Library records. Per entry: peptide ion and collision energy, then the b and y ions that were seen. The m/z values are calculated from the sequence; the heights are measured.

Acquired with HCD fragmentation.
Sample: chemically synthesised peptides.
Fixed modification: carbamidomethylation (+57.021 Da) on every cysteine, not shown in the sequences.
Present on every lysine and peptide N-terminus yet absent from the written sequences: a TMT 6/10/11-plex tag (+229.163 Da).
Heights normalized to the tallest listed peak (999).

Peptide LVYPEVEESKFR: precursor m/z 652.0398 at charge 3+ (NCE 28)
175.119 180 y(1)
322.187 30 y(2)
340.226 30 y(3)^2+
343.254 350 b(1)
383.742 589 y(4)^2+
442.323 270 b(2)
448.264 689 y(5)^2+
512.785 50 y(6)^2+
562.319 999 y(7)^2+
605.386 390 b(3)
675.367 390 y(9)^2+
756.898 290 y(10)^2+
766.477 50 y(4)
806.433 350 y(11)^2+
816.966 110 b(10)^2+
831.481 340 b(5)
890.500 150 b(11)^2+
930.550 70 b(6)
1024.562 40 y(6)
1059.592 90 b(7)
1188.635 60 b(8)
1349.726 40 y(9)

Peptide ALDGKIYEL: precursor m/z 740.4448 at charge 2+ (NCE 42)
301.207 609 b(1)
414.291 260 b(2)
472.302 390 b(5)^2+
528.845 170 b(6)^2+
529.318 999 b(3)
586.340 140 b(4)
610.376 120 b(7)^2+
674.897 110 b(8)^2+
943.598 30 b(5)
951.571 210 y(6)
1066.598 80 y(7)
1179.682 50 y(8)

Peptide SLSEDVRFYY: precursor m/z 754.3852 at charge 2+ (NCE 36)
182.081 30 y(1)
317.202 130 b(1)
345.145 50 y(2)
430.286 90 b(2)
492.213 10 y(3)
508.782 120 b(7)^2+
517.318 70 b(3)
582.317 30 b(8)^2+
646.361 130 b(4)
648.314 40 y(4)
663.848 20 b(9)^2+
747.382 899 y(5)
761.388 999 b(5)
860.456 80 b(6)
862.409 50 y(6)
991.452 20 y(7)
1078.484 70 y(8)
1191.568 50 y(9)

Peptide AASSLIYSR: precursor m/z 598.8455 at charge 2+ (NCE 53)
175.119 649 y(1)
262.151 130 y(2)
301.207 509 b(1)
326.195 20 y(5)^2+
372.244 420 b(2)
413.227 20 y(7)^2+
425.214 70 y(3)
459.276 699 b(3)
538.298 40 y(4)
546.308 999 b(4)
651.382 10 y(5)
659.393 170 b(5)

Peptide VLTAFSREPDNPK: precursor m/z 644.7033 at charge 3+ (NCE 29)
237.168 40 y(2)^2+
329.239 454 b(1)
376.276 616 y(1)
400.229 81 y(5)^2+
442.323 484 b(2)
473.328 737 y(2)
502.808 172 b(7)^2+
542.801 20 y(7)^2+
543.370 202 b(3)
567.329 172 b(8)^2+
587.371 787 y(3)
614.407 404 b(4)
659.851 40 y(9)^2+
673.369 999 b(10)^2+
695.370 81 y(10)^2+
702.398 50 y(4)
730.391 101 b(11)^2+
745.894 141 y(11)^2+
761.476 192 b(5)
799.451 394 y(5)
802.436 343 y(12)^2+
848.508 121 b(6)
928.494 101 y(6)
1133.652 71 b(8)
1459.774 30 b(11)

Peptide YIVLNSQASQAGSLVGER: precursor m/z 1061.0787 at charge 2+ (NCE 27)
175.119 400 y(1)
304.162 40 y(2)
361.183 380 y(3)
393.234 699 b(1)
460.251 130 y(4)
506.318 879 b(2)
573.336 70 y(5)
605.386 999 b(3)
660.367 80 y(6)
717.389 180 y(7)
718.470 669 b(4)
788.426 170 y(8)
832.513 390 b(5)
916.485 100 y(9)
919.545 160 b(6)
1003.517 250 y(10)
1047.604 200 b(7)
1074.554 270 y(11)
1118.641 190 b(8)
1202.612 120 y(12)
1205.673 60 b(9)
1289.644 220 y(13)
1333.731 70 b(10)
1403.687 330 y(14)
1516.771 270 y(15)
1615.840 180 y(16)
1728.924 90 y(17)
1760.974 70 b(15)

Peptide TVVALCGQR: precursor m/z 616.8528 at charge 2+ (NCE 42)
175.119 639 y(1)
303.178 50 y(2)
331.218 529 b(1)
360.199 120 y(3)
430.286 579 b(2)
520.230 130 y(4)
529.355 709 b(3)
600.392 999 b(4)
633.314 100 y(5)
704.351 200 y(6)
713.476 280 b(5)
803.419 230 y(7)
873.507 50 b(6)
902.488 200 y(8)
930.528 30 b(7)

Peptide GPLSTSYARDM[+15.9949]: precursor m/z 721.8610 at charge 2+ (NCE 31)
166.053 60 y(1)
281.080 170 y(2)
287.192 460 b(1)
497.328 180 b(3)
578.769 60 y(10)^2+
581.825 390 b(9)^2+
584.361 120 b(4)
639.338 999 b(10)^2+
685.408 130 b(5)
758.314 50 y(6)
772.440 200 b(6)
859.361 70 y(7)
935.504 120 b(7)
946.393 80 y(8)
1006.541 160 b(8)
1156.530 150 y(10)

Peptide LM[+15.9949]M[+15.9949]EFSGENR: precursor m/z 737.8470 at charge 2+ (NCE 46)
175.119 949 y(1)
289.162 999 y(2)
343.254 799 b(1)
418.204 60 y(3)
475.226 330 y(4)
490.290 110 b(2)
562.258 150 y(5)
709.326 390 y(6)
766.368 40 b(4)
838.369 220 y(7)

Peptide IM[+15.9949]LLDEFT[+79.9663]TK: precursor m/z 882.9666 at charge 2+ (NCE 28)
343.254 260 b(1)
376.276 380 y(1)
477.323 999 y(2)
490.290 80 b(2)
603.374 90 b(3)
716.458 190 b(4)
805.406 80 y(4)
831.485 500 b(5)
934.448 160 y(5)
960.527 160 b(6)
1049.475 70 y(6)
1107.596 90 b(7)
1162.559 90 y(7)
1422.679 80 y(9)

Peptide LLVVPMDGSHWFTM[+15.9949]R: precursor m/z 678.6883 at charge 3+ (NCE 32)
175.119 80 y(1)
322.154 20 y(2)
343.254 160 b(1)
423.202 70 y(3)
447.208 170 y(6)^2+
456.338 210 b(2)
490.724 30 y(7)^2+
519.235 250 y(8)^2+
555.407 649 b(3)
570.270 180 y(4)
576.748 40 y(9)^2+
639.858 180 b(10)^2+
654.475 999 b(4)
690.795 270 y(11)^2+
732.897 80 b(11)^2+
740.329 30 y(12)^2+
756.350 290 y(5)
806.431 40 b(12)^2+
882.568 50 b(6)
893.409 60 y(6)
980.441 10 y(7)
997.595 190 b(7)
1037.462 60 y(8)
1054.617 50 b(8)
1141.649 160 b(9)
1152.489 80 y(9)
1283.530 30 y(10)
1380.582 80 y(11)

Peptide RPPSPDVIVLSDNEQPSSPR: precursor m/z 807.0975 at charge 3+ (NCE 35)
175.119 50 y(1)
272.172 70 y(2)
334.208 20 b(4)^2+
359.204 50 y(3)
386.271 70 b(1)
440.248 999 b(6)^2+
446.236 30 y(4)
489.782 270 b(7)^2+
543.289 240 y(5)
546.324 370 b(8)^2+
595.858 190 b(9)^2+
652.400 60 b(10)^2+
671.347 120 y(6)
753.430 60 b(12)^2+
800.390 40 y(7)
810.451 20 b(13)^2+
874.973 30 b(14)^2+
879.489 210 b(6)
914.433 190 y(8)
978.557 110 b(7)
1029.460 70 y(9)
1091.641 90 b(8)
1116.492 250 y(10)
1190.709 50 b(9)
1229.576 180 y(11)
1328.644 100 y(12)
1441.728 30 y(13)
1540.797 40 y(14)